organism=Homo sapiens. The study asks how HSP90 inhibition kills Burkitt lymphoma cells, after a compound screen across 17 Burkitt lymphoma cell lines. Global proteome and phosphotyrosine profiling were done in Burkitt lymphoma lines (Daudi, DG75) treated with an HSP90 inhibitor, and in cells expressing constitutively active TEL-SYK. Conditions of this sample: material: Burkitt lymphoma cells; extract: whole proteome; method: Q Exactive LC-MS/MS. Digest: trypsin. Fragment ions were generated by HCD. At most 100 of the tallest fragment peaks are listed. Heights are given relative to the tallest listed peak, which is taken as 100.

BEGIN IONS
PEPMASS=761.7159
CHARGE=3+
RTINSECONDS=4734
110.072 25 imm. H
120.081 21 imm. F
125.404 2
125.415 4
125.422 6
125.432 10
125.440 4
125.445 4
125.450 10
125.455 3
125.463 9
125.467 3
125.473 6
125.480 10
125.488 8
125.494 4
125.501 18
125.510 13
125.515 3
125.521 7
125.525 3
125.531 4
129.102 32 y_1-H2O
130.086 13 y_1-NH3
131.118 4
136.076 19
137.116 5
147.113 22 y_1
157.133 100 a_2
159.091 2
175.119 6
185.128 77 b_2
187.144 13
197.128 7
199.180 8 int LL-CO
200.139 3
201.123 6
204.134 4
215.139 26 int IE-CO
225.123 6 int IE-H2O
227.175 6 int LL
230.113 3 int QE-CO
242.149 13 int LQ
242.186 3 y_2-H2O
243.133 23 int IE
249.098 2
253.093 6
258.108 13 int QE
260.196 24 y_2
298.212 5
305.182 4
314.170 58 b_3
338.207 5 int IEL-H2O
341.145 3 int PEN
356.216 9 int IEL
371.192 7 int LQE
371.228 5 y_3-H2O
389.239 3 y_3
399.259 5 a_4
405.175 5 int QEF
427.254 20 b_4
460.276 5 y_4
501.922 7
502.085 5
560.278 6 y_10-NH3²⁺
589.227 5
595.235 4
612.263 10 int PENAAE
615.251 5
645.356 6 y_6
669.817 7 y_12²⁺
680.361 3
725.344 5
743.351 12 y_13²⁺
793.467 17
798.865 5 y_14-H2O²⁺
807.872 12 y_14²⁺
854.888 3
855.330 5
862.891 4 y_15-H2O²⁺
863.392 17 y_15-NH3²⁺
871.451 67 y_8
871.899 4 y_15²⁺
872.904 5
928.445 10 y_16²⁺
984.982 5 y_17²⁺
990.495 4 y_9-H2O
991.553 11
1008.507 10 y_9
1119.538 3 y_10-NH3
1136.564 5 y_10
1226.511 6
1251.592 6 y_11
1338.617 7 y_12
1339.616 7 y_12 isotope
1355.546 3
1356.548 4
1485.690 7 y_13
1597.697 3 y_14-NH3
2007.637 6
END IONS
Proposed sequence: AIELLQEFSDQHPENAAEIK as its M+1 isotope
Confidence: 0.90
Mods: none
Monoisotopic mass: 2281.1226 Da
Bonds covered: 16 of 19
From protein: Signal recognition particle subunit SRP72 (SRP72, O76094)
Taxon: Homo sapiens
Measured neutral mass: 2282.126 Da (M+1 peak)
Stretches of unproven order: A1-I2, P13-E14, N15-A16